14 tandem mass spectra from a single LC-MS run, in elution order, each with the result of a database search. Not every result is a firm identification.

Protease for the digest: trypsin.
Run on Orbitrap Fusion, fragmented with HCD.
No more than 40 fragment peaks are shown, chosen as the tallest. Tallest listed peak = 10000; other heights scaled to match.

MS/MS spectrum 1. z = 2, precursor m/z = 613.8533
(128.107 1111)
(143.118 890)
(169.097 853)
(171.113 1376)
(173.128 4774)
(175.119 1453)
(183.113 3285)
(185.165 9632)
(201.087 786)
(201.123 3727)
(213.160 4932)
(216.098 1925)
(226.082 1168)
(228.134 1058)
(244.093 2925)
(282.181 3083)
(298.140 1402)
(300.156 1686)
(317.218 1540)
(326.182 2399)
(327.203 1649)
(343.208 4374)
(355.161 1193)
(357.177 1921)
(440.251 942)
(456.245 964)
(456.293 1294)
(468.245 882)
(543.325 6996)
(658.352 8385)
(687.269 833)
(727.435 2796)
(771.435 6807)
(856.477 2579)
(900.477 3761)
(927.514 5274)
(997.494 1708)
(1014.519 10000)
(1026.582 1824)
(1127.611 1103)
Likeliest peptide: VTVAEIPAEGLK (confidence 0.99)
Fragment assignments: y3 317.218, y7 727.435, y8 856.477, y9 927.514, y10 1026.582, b2 201.123, b2-H2O 183.113, b3-H2O 282.181, a2 173.128, int. PAE 298.140, int. VAE 300.156, int. PAEG 355.161, int. PAEGL 468.245

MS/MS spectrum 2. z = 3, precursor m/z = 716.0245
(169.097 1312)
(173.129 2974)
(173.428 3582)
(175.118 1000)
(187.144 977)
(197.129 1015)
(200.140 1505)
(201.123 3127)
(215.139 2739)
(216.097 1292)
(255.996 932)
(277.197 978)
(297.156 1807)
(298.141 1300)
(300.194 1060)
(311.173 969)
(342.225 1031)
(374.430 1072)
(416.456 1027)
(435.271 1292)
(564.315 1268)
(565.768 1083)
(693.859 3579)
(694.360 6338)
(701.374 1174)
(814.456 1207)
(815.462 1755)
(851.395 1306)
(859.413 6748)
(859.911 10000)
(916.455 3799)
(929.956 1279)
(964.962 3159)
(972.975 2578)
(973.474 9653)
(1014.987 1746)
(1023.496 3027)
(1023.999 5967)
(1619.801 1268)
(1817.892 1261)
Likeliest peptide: VTNLSEDTREADLHELFR isolated at M+1 (confidence 0.99)
Fragment assignments: y1 175.118, y3 435.271, y4 564.315, y5 701.374, y6 814.456, y11++ 693.859, y14++ 859.413, y16++ 972.975, y17++ 1023.496, b2 201.123, y17-NH3++ 1014.987, b3-H2O 297.156, b3-NH3 298.141, a2 173.129, y11++ isotope 694.360, y6 isotope 815.462, y14++ isotope 859.911, y16++ isotope 973.474, y17++ isotope 1023.999

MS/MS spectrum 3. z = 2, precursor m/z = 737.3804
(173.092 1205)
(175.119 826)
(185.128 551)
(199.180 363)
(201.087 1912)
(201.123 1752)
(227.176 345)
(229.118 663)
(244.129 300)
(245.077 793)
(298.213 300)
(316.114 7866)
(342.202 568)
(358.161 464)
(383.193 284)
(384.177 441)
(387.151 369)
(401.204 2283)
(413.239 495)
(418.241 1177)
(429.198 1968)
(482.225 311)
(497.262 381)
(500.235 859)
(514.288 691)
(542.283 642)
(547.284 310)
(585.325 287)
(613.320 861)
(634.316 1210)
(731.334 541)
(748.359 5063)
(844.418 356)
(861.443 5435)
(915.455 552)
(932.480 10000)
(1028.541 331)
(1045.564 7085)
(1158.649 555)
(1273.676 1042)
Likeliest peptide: AEN[Deamidated]ILAINSESGVR (confidence 0.99)
Fragment assignments: y1 175.119, y4 418.241, y5 547.284, y6 634.316, y7 748.359, y8 861.443, y9 932.480, y10 1045.564, y11 1158.649, y12 1273.676, b2 201.087, b3 316.114, b4 429.198, b5 542.283, b6 613.320, y7-NH3 731.334, y8-NH3 844.418, y9-NH3 915.455, y10-NH3 1028.541, a2 173.092, a4 401.204, a5 514.288, a6 585.325, int. LA 185.128, int. IL-CO 199.180, int. N[Deamidated]I-CO 201.123, int. IL 227.176, int. N[Deamidated]I 229.118, int. SGV 244.129, int. EN[Deamidated] 245.077, int. ILA 298.213, int. N[Deamidated]IL 342.202, int. EN[Deamidated]I 358.161, int. N[Deamidated]ILA 413.239

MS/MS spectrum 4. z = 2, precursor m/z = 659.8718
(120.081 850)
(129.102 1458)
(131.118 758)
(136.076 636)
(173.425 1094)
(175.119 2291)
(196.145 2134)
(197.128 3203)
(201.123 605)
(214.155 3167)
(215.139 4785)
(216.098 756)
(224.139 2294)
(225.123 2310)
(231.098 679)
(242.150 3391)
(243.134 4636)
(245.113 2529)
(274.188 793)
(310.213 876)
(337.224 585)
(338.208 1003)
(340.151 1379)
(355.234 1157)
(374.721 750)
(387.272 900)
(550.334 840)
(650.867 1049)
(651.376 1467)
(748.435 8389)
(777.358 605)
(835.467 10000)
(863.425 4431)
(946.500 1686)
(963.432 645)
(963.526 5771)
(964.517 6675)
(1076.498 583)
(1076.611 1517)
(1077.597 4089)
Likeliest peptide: QLIQ[Deamidated]SPTYIVR (confidence 0.98)
Fragment assignments: y1 175.119, y2 274.188, y3 387.272, y4 550.334, y5 651.376, y6 748.435, y6++ 374.721, y7 835.467, y8 964.517, y9 1077.597, b2 242.150, b3 355.234, y8-H2O 946.500, b2-H2O 224.139, b2-NH3 225.123, b3-H2O 337.224, b3-NH3 338.208, a2 214.155, prec-H2O++ 650.867, int. IQ[Deamidated]-CO 215.139, int. IQ[Deamidated] 243.134, imm Y 136.076

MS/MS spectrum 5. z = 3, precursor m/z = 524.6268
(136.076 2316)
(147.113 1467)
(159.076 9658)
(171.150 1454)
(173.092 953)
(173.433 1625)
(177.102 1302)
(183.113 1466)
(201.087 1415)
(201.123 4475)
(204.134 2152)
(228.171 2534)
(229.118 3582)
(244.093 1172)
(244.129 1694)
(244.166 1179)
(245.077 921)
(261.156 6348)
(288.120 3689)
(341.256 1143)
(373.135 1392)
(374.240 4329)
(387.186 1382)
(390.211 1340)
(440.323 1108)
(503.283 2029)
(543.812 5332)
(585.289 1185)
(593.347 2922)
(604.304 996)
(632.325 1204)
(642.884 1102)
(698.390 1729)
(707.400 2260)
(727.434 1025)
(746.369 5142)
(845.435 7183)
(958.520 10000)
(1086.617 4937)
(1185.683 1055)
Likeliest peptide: SGEVIKIVNQ[Deamidated]ELGGK (confidence 0.75); else SGEIVKIVNQ[Deamidated]ELGGK (confidence 0.15); else SGEVIKIVN[Deamidated]QELGGK (confidence 0.05)
Fragment assignments for the leading candidate: y1 147.113, y2 204.134, y3 261.156, y4 374.240, y5 503.283, y6 632.325, y7 746.369, y8 845.435, y9 958.520, y10 1086.617, y10++ 543.812, b7 727.434, y3-NH3 244.129, int. EV-CO 201.123, int. EV 229.118, int. NQ[Deamidated] 244.093, int. VIK 341.256, int. NQ[Deamidated]E 373.135

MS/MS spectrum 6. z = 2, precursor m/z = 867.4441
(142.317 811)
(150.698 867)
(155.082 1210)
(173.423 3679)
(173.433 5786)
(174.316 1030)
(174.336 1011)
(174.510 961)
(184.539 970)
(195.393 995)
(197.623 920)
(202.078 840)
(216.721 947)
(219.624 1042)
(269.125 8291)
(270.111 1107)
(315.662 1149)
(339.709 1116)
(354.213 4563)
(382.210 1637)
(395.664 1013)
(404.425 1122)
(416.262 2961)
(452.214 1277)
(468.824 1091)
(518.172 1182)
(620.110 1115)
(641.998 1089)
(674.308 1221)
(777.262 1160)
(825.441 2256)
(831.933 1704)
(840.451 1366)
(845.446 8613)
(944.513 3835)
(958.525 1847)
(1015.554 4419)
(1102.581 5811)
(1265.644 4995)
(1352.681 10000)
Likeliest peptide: PGNISYSAVGGLSDQIR (confidence 0.99)
Fragment assignments: y3 416.262, y8 845.446, y9 944.513, y10 1015.554, y11 1102.581, y12 1265.644, y13 1352.681, b2 155.082, b3 269.125, b4 382.210, b5-NH3 452.214, a4 354.213

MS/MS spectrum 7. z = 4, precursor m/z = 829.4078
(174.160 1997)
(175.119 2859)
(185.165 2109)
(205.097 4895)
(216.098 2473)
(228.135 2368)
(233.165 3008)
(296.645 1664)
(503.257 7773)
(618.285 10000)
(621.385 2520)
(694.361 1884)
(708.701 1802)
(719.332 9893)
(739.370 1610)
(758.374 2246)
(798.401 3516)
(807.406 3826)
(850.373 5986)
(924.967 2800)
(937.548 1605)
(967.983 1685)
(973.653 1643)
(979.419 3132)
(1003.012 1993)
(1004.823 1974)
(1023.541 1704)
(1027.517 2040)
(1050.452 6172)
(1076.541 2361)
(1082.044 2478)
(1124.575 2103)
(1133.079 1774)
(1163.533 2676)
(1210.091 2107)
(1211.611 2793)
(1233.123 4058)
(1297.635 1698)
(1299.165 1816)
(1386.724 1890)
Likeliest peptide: FGVTDFVNPKDHNKPVQEVIAEMTN[Deamidated]GGVDR (confidence 0.90)
Fragment assignments: y1 175.119, y5 503.257, y6 618.285, y7 719.332, y8 850.373, y9 979.419, y10 1050.452, y11 1163.533, b2 205.097, b19++ 1076.541, b20++ 1133.079, b22++ 1233.123, b20-NH3++ 1124.575, int. VQ 228.135

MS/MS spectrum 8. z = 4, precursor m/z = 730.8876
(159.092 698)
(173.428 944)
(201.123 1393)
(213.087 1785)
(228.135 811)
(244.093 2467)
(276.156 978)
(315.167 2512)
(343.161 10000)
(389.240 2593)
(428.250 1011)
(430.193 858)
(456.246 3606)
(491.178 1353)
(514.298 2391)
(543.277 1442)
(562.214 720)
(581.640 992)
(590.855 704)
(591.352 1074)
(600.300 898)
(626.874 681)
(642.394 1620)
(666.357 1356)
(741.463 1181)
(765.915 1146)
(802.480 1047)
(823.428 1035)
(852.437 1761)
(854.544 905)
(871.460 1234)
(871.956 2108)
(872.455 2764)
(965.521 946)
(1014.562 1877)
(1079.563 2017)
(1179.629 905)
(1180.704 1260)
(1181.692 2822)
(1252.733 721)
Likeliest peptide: TAVSHGLWLNVPDYDAPTQ[Deamidated]LVKPLER (confidence 0.90)
Fragment assignments: y4 514.298, y5 642.394, y6 741.463, y7 854.544, y10 1181.692, y10++ 591.352, y11 1252.733, y11++ 626.874, y13++ 765.915, y14++ 823.428, y15++ 871.956, y15+++ 581.640, b7 666.357, b8 852.437, b9 965.521, b10 1079.563, int. PDYD 491.178, int. PDYDA 562.214, imm W 159.092, y15++ isotope 872.455

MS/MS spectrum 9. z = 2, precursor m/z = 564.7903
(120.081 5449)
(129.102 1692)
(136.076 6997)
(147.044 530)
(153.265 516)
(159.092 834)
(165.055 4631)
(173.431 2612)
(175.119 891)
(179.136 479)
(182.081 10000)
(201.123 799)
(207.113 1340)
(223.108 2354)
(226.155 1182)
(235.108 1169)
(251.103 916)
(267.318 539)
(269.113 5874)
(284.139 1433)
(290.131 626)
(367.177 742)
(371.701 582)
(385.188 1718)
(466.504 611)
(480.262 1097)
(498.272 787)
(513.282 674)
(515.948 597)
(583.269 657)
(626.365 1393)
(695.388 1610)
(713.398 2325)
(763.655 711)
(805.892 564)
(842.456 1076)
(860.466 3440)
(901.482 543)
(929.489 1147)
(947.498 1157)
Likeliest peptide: KPWTLSFSY (confidence 0.99)
Fragment assignments: y1 182.081, y2 269.113, b2 226.155, b4 513.282, b5 626.365, b6 713.398, b7 860.466, b8 947.498, y2-H2O 251.103, b6-H2O 695.388, b7-H2O 842.456, b8-H2O 929.489, int. LS 201.123, int. SF-CO 207.113, int. SF 235.108, int. PW 284.139, int. PWT-H2O 367.177, int. PWT 385.188, int. PWTL 498.272, imm F 120.081, imm Y 136.076, imm W 159.092

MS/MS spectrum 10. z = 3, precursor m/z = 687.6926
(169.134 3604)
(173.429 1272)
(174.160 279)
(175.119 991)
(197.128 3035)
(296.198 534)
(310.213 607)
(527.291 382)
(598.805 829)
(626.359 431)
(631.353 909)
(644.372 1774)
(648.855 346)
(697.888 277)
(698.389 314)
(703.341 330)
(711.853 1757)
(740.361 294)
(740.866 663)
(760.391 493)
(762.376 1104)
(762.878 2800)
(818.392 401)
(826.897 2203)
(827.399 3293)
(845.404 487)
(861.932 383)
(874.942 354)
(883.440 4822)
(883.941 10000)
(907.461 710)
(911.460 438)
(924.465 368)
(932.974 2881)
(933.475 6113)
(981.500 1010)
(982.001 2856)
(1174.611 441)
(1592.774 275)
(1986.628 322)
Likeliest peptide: VPVLETPEGPIFESNAIAR with a sodium ion in place of a proton (+21.982 Da); the site is not settled (confidence 0.90)
Fragment assignments: y1 175.119, y6 631.353, y7 760.391, y8 907.461, y11 1174.611, y13++ 711.853, y14++ 762.376, y15++ 826.897, y16++ 883.440, y17++ 932.974, y18++ 981.500, b2 197.128, b3 296.198, y5-NH3 527.291, y13-NH3++ 703.341, y15-NH3++ 818.392, y17-NH3++ 924.465, a2 169.134, int. PVL 310.213, y15++ isotope 827.399, y16++ isotope 883.941, y17++ isotope 933.475

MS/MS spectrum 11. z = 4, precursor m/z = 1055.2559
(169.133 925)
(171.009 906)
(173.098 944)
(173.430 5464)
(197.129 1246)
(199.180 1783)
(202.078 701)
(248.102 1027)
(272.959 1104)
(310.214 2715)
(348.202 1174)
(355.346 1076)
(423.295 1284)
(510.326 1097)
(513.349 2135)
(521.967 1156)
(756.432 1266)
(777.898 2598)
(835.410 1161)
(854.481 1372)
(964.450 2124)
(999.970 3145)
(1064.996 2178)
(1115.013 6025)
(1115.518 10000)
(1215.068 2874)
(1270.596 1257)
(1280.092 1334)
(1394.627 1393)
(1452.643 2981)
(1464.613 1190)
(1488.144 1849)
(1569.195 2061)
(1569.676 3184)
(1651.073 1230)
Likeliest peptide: LIPILLSNMAYADDDETITEAEEDESVPDRDQDLKPR isolated at M+1 (confidence 0.40); else LIPILLSN[Deamidated]MAYADDDETITEAEEDESVPDRDQDLKPR (confidence 0.20); else none of these (confidence 0.40)
Deamidation and a 13C precursor both add about 1 Da.
Fragment assignments for the leading candidate: y4 513.349, y6 756.432, y13++ 777.898, y14++ 835.410, y16++ 964.450, y17++ 999.970, y19++ 1115.013, a2 199.180, y19++ isotope 1115.518

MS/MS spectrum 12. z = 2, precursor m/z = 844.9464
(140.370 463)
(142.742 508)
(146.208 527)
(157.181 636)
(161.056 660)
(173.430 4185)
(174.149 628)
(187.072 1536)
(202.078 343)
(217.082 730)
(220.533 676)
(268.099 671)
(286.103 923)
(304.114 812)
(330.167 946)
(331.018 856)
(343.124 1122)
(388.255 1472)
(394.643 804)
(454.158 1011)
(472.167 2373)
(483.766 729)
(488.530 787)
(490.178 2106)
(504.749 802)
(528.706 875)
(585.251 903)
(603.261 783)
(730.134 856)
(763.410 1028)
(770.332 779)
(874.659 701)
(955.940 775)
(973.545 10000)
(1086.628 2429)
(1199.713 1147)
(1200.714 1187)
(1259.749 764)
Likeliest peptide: EASSEVLPINFNGLAK (confidence 0.90)
Fragment assignments: y4 388.255, y7 763.410, y9 973.545, y10 1086.628, b6 603.261, b6-H2O 585.251, int. SSE-H2O 286.103, int. SSE 304.114

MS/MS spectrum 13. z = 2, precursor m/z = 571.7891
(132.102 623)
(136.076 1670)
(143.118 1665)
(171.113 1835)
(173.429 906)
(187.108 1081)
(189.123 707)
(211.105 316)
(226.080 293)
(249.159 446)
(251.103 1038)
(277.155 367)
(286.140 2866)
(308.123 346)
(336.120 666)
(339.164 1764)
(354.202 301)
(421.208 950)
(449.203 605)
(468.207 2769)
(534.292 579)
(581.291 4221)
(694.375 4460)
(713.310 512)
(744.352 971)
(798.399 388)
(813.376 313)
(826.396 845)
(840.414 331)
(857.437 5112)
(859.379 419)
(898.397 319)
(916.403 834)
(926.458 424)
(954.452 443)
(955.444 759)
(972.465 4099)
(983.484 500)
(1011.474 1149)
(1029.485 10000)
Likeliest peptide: LGDYLLEQGL plus a sodium ion in place of a proton (+21.982 Da), site not determined (confidence 0.45); else LGDYLIEQGL + a sodium ion in place of a proton (+21.982 Da) (site open) (confidence 0.45)
The sequence fits with Ile and with Leu.
Fragment assignments for the leading candidate: y1 132.102, y2 189.123, y4 468.207, y5 581.291, y6 694.375, y7 857.437, y8 972.465, y9 1029.485, b2 171.113, b3 286.140, b4 449.203, b7 826.396, b8 954.452, b9 1011.474, y7-NH3 840.414, y8-NH3 955.444, a2 143.118, a4 421.208, a7 798.399, a8 926.458, a9 983.484, int. YL-CO 249.159, int. YL 277.155, int. GDY 336.120, imm Y 136.076

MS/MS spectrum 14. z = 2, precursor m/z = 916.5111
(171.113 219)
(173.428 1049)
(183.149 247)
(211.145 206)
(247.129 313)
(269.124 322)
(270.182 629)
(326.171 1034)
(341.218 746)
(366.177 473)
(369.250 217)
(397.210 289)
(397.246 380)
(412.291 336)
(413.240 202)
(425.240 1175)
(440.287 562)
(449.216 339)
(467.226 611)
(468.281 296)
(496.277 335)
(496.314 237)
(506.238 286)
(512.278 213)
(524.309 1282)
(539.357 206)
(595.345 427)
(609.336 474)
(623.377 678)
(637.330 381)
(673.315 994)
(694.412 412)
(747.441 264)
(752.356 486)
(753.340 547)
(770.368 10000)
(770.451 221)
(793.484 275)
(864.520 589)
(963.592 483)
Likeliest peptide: VGLVAPIDVVVPPGNTGLD (confidence 0.90)
Fragment assignments: y2 247.129, y7 673.315, y8 770.368, b3 270.182, b4 369.250, b5 440.287, b9 864.520, b10 963.592, y8-H2O 752.356, y8-NH3 753.340, b8-H2O 747.441, a5 412.291, int. GL 171.113, int. PI-CO 183.149, int. PI 211.145, int. PGN 269.124, int. PID 326.171, int. GLVA 341.218, int. PPGN 366.177, int. APID 397.210, int. DVVV 413.240, int. PIDV 425.240, int. PPGNT 467.226, int. PIDVV 524.309, int. PIDVVV 623.377